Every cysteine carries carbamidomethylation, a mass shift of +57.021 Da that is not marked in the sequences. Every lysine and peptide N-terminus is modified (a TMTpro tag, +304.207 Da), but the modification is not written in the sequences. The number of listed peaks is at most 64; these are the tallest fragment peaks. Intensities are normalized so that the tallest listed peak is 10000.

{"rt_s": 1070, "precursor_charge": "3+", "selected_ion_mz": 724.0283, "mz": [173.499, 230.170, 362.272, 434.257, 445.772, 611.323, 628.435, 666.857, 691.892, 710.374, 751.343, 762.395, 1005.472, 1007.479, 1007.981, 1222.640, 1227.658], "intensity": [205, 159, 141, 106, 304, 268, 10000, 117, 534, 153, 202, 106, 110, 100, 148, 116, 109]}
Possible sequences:
* DDTDSPTEDGEKPR, probability 0.60
Ions assigned:
445.772,y5++
666.857,y9++
710.374,y10++
751.343,b4

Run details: The sample is from Rattus norvegicus. Conditions of this sample: material: whole brain. For digestion, trypsin was used. Setup: Orbitrap Fusion, HCD.